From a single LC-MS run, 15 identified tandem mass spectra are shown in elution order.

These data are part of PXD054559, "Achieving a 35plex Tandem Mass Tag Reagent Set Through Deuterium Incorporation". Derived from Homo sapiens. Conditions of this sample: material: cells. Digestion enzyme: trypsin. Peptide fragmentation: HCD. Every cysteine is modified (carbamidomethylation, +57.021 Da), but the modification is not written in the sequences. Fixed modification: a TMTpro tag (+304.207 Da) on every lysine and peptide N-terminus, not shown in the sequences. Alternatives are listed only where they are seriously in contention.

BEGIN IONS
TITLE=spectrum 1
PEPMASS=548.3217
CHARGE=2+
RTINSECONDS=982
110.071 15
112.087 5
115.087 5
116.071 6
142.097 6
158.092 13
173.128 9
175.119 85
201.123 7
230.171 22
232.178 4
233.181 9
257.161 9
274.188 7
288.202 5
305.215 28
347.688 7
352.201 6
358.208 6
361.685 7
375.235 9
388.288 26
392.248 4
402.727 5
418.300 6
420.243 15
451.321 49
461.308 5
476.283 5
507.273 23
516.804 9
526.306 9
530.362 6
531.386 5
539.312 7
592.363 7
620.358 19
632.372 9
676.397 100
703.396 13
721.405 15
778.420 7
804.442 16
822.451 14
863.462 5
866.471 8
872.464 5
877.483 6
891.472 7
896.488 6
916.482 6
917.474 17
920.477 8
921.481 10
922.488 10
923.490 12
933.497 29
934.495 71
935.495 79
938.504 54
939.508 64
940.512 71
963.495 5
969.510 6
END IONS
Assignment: DSITTVR
Estimated probability: 0.99
Explained peaks:
ion	m/z
imm. R-NH3	112.087
y(1)-NH3	158.092
y(1)	175.119
y(2)-NH3	257.161
y(2)	274.188
whole tag	305.215
y(3)-NH3	358.208
y(3)	375.235
a(1)	392.248
b(1)	420.243
y(4)	476.283
b(2)	507.273
precursor-H2O++	539.312
a(3)	592.363
b(3)	620.358
y(6)	676.397
b(4)-H2O	703.396
b(4)	721.405
b(5)-H2O	804.442
b(5)	822.451

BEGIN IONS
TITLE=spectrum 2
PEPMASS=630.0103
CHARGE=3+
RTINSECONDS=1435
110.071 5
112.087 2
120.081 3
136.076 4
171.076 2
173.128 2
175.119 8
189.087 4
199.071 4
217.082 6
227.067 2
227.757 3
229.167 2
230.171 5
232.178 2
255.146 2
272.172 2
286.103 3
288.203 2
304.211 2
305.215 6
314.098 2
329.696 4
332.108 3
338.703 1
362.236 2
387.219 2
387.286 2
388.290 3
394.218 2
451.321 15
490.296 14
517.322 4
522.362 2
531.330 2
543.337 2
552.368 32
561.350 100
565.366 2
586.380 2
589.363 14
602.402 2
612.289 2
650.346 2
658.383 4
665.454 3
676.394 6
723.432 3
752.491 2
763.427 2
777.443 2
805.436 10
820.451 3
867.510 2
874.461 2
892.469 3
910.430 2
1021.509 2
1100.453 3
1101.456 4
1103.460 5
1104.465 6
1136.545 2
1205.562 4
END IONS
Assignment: GQVSESEDSITK
Estimated probability: 0.99
Explained peaks:
ion	m/z
whole tag	305.215
internal SED-H2O	314.098
internal SED	332.108
b(1)	362.236
y(1)	451.321
b(2)	490.296
y(2)	552.368
b(3)	589.363
b(4)-H2O	658.383
y(3)	665.454
b(4)	676.394
y(4)	752.491
a(5)	777.443
b(5)	805.436
y(5)	867.510
b(6)-H2O	874.461
b(6)	892.469
b(7)	1021.509
b(8)	1136.545
b(9)-H2O	1205.562

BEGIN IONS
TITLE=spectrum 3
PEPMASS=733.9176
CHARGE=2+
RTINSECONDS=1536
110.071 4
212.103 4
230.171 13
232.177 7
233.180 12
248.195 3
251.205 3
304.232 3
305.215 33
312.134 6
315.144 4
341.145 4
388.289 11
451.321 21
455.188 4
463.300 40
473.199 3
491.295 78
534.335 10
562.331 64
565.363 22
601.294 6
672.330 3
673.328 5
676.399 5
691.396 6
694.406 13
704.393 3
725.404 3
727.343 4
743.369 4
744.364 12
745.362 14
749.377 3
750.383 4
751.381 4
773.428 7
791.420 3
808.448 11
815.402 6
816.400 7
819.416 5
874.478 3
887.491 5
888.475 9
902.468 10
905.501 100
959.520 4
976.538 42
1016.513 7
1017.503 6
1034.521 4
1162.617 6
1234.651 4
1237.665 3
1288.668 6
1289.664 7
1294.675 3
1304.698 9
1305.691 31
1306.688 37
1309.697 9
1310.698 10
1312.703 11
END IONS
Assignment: WAPNENK
Estimated probability: 0.99
Explained peaks:
ion	m/z
internal PN	212.103
whole tag	305.215
internal PNE	341.145
y(1)	451.321
internal PNEN	455.188
a(1)	463.300
b(1)	491.295
a(2)	534.335
b(2)	562.331
y(2)	565.363
y(3)-H2O	676.399
y(3)	694.406
precursor-NH3++	725.404
b(4)	773.428
y(4)-NH3	791.420
y(4)	808.448
a(5)	874.478
y(5)-H2O	887.491
y(5)-NH3	888.475
b(5)	902.468
y(5)	905.501
y(6)-NH3	959.520
y(6)	976.538
b(6)	1016.513

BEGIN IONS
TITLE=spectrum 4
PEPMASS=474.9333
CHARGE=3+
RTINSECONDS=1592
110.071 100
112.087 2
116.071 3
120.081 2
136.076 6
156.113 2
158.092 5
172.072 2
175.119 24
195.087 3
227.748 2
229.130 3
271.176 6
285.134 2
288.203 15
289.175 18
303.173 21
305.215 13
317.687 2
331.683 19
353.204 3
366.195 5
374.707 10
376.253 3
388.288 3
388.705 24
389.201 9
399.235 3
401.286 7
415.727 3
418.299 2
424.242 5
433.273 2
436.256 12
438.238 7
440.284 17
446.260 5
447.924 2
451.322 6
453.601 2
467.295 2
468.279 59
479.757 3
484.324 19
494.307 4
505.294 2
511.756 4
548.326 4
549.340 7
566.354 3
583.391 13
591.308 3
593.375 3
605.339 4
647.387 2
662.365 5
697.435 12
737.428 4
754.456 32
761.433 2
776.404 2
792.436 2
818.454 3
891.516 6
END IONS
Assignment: YHGNVM(ox)LLR
Estimated probability: 0.99
Explained peaks:
ion	m/z
imm. H	110.071
imm. R-NH3	112.087
imm. Y	136.076
y(1)-NH3	158.092
internal GN	172.072
y(1)	175.119
internal HG	195.087
y(2)-NH3	271.176
y(2)	288.203
b(2)++	303.173
whole tag	305.215
b(3)++	331.683
b(4)++	388.705
y(3)	401.286
b(5)++	438.238
a(1)	440.284
precursor-CH4SO+++	453.601
b(1)	468.279
y(4)-CH4SO	484.324
b(6)++	511.756
y(4)	548.326
y(5)-CH4SO	583.391
b(2)	605.339
y(5)	647.387
b(3)	662.365
y(6)-CH4SO	697.435
y(7)-CH4SO	754.456
y(6)	761.433
b(4)	776.404
y(7)	818.454
y(8)-CH4SO	891.516

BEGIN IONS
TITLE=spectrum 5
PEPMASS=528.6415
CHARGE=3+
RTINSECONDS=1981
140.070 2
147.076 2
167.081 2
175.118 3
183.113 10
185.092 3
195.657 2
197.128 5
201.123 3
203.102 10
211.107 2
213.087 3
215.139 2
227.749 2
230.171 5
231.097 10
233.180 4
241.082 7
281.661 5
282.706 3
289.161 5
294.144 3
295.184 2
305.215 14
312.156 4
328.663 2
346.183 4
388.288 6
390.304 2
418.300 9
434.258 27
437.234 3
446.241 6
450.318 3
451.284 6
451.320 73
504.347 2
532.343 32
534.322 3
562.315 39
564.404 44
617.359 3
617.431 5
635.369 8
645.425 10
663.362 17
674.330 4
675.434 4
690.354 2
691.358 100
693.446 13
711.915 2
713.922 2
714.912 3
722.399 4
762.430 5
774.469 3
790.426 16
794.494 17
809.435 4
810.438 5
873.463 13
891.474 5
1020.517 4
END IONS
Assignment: EQEVTELK
Estimated probability: 0.99
Explained peaks:
ion	m/z
internal VT-H2O	183.113
internal VT	201.123
internal TE-CO	203.102
internal TE-H2O	213.087
internal TE	231.097
y(2)++	282.706
whole tag	305.215
b(1)	434.258
y(1)	451.320
a(2)	534.322
b(2)	562.315
y(2)	564.404
a(3)	663.362
b(3)-NH3	674.330
y(3)-H2O	675.434
b(3)	691.358
y(3)	693.446
a(4)	762.430
b(4)	790.426
y(4)	794.494
b(5)-H2O	873.463
b(5)	891.474
b(6)	1020.517

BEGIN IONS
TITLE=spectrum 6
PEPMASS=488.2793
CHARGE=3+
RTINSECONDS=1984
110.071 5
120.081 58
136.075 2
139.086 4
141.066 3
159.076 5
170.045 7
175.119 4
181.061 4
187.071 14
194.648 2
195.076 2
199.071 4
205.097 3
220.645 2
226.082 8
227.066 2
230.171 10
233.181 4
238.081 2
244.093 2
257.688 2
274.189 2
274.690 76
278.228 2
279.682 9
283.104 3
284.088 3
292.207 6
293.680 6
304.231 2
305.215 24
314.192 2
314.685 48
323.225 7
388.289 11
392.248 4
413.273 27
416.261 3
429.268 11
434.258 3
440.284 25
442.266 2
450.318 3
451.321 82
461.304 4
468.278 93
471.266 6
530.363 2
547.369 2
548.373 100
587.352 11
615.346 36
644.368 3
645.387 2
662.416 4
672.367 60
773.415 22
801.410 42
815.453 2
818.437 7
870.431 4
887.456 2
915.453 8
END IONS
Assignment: YFGENPK
Estimated probability: 0.99
Explained peaks:
ion	m/z
imm. F	120.081
imm. Y	136.075
internal GE-CO	159.076
internal GE	187.071
internal FG	205.097
internal EN-H2O	226.082
internal EN	244.093
y(2)++	274.690
whole tag	305.215
a(1)	440.284
y(1)	451.321
b(1)	468.278
y(2)-H2O	530.363
y(2)	548.373
a(2)	587.352
b(2)	615.346
a(3)	644.368
y(3)-NH3	645.387
y(3)	662.416
b(3)	672.367
a(4)	773.415
b(4)	801.410
a(5)	887.456
b(5)	915.453

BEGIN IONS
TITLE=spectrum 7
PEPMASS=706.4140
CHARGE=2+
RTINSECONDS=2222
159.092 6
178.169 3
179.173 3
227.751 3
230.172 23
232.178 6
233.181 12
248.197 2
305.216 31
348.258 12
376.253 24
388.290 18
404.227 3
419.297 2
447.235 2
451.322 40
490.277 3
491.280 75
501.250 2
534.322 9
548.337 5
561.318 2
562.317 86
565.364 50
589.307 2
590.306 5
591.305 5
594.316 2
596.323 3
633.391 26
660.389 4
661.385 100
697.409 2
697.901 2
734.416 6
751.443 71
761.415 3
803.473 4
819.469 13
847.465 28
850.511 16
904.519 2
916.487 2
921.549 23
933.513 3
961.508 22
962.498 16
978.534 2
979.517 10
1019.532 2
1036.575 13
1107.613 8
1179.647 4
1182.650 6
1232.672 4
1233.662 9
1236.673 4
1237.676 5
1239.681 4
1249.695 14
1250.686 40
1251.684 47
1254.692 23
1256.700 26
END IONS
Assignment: ADAVWNK
Estimated probability: 0.99
Explained peaks:
ion	m/z
imm. W	159.092
whole tag	305.216
a(1)	348.258
b(1)	376.253
y(1)	451.322
b(2)	491.280
a(3)	534.322
y(2)-NH3	548.337
b(3)	562.317
y(2)	565.364
a(4)	633.391
b(4)	661.385
precursor-H2O++	697.409
precursor-NH3++	697.901
y(3)-NH3	734.416
y(3)	751.443
a(5)	819.469
b(5)	847.465
y(4)	850.511
y(5)-NH3	904.519
y(5)	921.549
a(6)	933.513
b(6)	961.508
y(6)	1036.575

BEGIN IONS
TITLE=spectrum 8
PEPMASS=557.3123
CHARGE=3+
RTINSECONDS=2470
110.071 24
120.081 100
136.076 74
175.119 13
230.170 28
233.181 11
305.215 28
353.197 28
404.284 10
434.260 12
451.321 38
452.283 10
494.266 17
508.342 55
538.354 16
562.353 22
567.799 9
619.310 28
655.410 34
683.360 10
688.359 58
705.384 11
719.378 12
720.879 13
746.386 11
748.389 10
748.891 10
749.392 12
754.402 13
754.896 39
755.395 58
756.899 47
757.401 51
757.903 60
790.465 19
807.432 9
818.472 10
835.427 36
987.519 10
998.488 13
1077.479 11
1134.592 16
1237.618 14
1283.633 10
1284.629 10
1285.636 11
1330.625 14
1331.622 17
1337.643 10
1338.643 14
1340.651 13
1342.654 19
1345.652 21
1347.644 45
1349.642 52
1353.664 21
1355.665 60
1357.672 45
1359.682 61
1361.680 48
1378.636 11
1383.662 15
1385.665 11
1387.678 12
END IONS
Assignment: ERDFYFGK
Estimated probability: 0.99
Explained peaks:
ion	m/z
imm. F	120.081
imm. Y	136.076
whole tag	305.215
b(3)++	353.197
b(1)	434.260
y(1)	451.321
y(2)	508.342
y(3)	655.410
b(3)-NH3	688.359
b(3)	705.384
y(4)	818.472
b(4)-NH3	835.427
b(5)-NH3	998.488

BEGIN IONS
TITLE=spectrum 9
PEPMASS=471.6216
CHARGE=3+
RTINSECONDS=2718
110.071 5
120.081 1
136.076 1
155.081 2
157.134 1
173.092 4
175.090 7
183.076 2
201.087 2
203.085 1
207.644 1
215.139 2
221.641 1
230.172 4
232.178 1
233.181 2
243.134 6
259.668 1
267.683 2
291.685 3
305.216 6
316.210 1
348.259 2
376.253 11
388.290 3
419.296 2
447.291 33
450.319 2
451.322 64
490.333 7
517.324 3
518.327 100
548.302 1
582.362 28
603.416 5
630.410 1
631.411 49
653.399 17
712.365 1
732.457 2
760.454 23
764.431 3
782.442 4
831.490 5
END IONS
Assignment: AAALEAMK
Estimated probability: 0.99
Explained peaks:
ion	m/z
internal EA-CO	173.092
internal AM-CO	175.090
internal EA-H2O	183.076
internal EA	201.087
internal AM	203.085
internal LE-CO	215.139
internal LE	243.134
y(2)++	291.685
whole tag	305.216
a(1)	348.259
b(1)	376.253
a(2)	419.296
b(2)	447.291
y(1)	451.322
a(3)	490.333
b(3)	518.327
y(2)	582.362
a(4)	603.416
b(4)	631.411
y(3)	653.399
a(5)	732.457
b(5)	760.454
y(4)-H2O	764.431
y(4)	782.442
b(6)	831.490

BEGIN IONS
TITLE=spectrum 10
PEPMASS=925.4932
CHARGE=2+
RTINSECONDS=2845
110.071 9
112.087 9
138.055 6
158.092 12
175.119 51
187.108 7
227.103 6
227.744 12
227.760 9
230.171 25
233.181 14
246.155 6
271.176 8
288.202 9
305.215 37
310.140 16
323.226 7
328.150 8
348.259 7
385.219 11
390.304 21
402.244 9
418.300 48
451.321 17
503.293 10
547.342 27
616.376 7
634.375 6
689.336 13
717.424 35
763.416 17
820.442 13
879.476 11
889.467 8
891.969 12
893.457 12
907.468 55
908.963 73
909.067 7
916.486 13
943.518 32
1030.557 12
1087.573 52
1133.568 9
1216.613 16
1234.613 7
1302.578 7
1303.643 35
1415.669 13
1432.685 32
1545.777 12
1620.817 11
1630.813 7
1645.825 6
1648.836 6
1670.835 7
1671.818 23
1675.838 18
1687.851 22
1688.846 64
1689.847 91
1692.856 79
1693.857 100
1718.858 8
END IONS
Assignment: LESEGSPETLTNLR
Estimated probability: 0.99
Explained peaks:
ion	m/z
imm. R-NH3	112.087
y(1)-NH3	158.092
y(1)	175.119
internal PE	227.103
y(2)-NH3	271.176
y(2)	288.202
whole tag	305.215
internal PET-H2O	310.140
internal PET	328.150
y(3)-NH3	385.219
a(1)	390.304
y(3)	402.244
b(1)	418.300
y(4)	503.293
b(2)	547.342
y(5)	616.376
b(3)	634.375
y(6)	717.424
b(4)	763.416
b(5)	820.442
a(6)	879.476
b(6)-H2O	889.467
b(6)	907.468
precursor-H2O++	916.486
y(8)	943.518
y(9)	1030.557
y(10)	1087.573
b(8)	1133.568
y(11)	1216.613
b(9)	1234.613
y(12)	1303.643
y(13)-NH3	1415.669
y(13)	1432.685
b(12)-NH3	1545.777

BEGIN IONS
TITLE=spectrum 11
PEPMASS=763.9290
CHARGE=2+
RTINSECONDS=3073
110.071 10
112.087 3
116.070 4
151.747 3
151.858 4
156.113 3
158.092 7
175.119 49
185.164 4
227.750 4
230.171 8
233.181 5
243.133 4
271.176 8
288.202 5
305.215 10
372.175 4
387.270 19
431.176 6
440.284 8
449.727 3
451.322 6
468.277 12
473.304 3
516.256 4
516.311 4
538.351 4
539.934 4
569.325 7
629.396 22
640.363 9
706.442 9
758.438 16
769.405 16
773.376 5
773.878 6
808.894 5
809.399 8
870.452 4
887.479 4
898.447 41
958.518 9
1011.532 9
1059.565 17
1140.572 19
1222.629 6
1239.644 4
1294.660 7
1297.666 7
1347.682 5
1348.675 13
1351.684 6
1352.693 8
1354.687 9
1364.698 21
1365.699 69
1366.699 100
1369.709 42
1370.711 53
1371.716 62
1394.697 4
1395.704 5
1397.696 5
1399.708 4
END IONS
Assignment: YTAEEIEVLR
Estimated probability: 0.90
Explained peaks:
ion	m/z
imm. R-NH3	112.087
y(1)-NH3	158.092
y(1)	175.119
y(2)-NH3	271.176
y(2)	288.202
whole tag	305.215
internal EEI	372.175
y(3)	387.270
internal TAEE	431.176
a(1)	440.284
b(1)	468.277
y(4)	516.311
b(2)	569.325
y(5)	629.396
b(3)	640.363
y(6)	758.438
b(4)	769.405
y(7)-NH3	870.452
y(7)	887.479
b(5)	898.447
y(8)	958.518
b(6)	1011.532
y(9)	1059.565
b(7)	1140.572
b(8)	1239.644

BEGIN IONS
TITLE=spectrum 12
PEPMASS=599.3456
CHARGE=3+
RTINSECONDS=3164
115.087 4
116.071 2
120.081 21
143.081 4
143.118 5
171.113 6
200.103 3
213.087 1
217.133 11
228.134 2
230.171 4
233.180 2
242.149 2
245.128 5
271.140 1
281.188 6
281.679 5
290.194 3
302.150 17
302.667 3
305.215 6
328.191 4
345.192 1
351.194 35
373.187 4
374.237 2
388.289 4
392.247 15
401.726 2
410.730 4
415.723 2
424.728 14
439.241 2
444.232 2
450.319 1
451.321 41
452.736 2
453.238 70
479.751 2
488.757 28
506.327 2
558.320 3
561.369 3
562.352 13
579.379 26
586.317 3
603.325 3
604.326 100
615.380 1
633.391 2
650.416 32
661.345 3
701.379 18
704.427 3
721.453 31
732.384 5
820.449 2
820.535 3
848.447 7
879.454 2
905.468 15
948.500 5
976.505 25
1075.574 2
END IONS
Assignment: SPDPFGAVAAQK
Estimated probability: 0.99
Explained peaks:
ion	m/z
internal AA-CO	115.087
imm. F	120.081
internal AA	143.081
internal AV-CO	143.118
internal AV	171.113
internal AQ	200.103
internal PD	213.087
internal PF-CO	217.133
internal GAV	228.134
internal AVA	242.149
internal PF	245.128
internal AAQ	271.140
y(2)-NH3++	281.679
y(2)++	290.194
internal PFG	302.150
whole tag	305.215
internal PFGA	373.187
b(1)	392.247
y(1)	451.321
y(2)-H2O	561.369
y(2)-NH3	562.352
y(2)	579.379
b(3)-H2O	586.317
b(3)	604.326
y(3)-NH3	633.391
y(3)	650.416
b(4)	701.379
y(4)-NH3	704.427
y(4)	721.453
a(5)	820.449
b(5)	848.447
b(6)	905.468
b(7)	976.505
b(8)	1075.574

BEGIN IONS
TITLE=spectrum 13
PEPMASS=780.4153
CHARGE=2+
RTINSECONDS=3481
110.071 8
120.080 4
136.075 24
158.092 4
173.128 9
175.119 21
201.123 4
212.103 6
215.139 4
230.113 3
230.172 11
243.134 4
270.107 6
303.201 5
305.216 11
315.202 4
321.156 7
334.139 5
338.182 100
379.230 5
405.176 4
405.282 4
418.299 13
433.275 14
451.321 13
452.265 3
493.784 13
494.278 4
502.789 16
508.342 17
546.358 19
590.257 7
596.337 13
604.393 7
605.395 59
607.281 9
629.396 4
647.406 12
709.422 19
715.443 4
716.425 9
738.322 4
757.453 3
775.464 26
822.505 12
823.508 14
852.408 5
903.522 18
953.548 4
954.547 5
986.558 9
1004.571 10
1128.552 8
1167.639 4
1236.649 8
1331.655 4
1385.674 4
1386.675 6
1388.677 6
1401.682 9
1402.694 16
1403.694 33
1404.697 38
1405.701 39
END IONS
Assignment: QYLLMPGDYR
Estimated probability: 0.99
Explained peaks:
ion	m/z
imm. Y	136.075
y(1)-NH3	158.092
y(1)	175.119
internal PGD	270.107
whole tag	305.216
y(2)-NH3	321.156
y(2)	338.182
a(1)	405.282
b(1)	433.275
y(5)-NH3	590.257
b(2)	596.337
y(5)	607.281
b(3)	709.422
y(6)	738.322
b(4)	822.505
b(5)	953.548

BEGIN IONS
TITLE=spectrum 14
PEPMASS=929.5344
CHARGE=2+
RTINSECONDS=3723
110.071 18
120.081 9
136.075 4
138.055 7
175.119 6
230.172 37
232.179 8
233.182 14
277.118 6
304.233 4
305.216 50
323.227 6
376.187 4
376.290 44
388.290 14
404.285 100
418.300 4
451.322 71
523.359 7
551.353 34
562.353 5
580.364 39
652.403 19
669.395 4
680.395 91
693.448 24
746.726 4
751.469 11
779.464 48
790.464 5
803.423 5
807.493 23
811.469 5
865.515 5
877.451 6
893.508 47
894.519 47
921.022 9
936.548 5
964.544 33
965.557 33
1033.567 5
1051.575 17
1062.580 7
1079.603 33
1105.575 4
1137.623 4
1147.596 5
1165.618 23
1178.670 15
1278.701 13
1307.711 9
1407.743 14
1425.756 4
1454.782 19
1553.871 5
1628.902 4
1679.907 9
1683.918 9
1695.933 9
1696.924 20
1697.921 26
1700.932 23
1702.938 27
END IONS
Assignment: VFEVNASNLEK
Estimated probability: 0.99
Explained peaks:
ion	m/z
imm. F	120.081
internal FE	277.118
whole tag	305.216
internal FEV	376.187
a(1)	376.290
b(1)	404.285
y(1)	451.322
a(2)	523.359
b(2)	551.353
y(2)-H2O	562.353
y(2)	580.364
a(3)	652.403
b(3)	680.395
y(3)	693.448
a(4)	751.469
b(4)	779.464
y(4)-NH3	790.464
y(4)	807.493
a(5)	865.515
b(5)	893.508
y(5)	894.519
precursor-NH3++	921.022
a(6)	936.548
b(6)	964.544
y(6)	965.557
b(7)-H2O	1033.567
b(7)	1051.575
y(7)-NH3	1062.580
y(7)	1079.603
a(8)	1137.623
b(8)	1165.618
y(8)	1178.670
b(9)	1278.701
y(9)	1307.711
b(10)	1407.743
y(10)	1454.782

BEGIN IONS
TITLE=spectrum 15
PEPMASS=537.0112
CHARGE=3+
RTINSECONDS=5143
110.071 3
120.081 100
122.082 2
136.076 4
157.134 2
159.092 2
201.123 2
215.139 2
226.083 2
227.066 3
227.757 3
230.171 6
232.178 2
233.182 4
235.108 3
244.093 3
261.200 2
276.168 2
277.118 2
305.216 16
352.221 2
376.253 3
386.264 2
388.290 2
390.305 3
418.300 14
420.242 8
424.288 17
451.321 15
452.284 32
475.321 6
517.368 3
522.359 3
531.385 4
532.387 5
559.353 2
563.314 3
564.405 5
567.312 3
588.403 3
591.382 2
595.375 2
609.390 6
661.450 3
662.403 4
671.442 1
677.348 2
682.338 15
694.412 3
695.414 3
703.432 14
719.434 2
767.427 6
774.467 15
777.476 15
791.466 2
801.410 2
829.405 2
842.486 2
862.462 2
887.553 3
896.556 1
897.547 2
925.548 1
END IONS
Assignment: AVLDALLASK
Estimated probability: 0.98
Explained peaks:
ion	m/z
whole tag	305.216
b(1)	376.253
y(1)	451.321
b(2)	475.321
b(3)	588.403
y(3)-H2O	591.382
y(3)	609.390
b(4)	703.432
b(5)	774.467
b(6)	887.553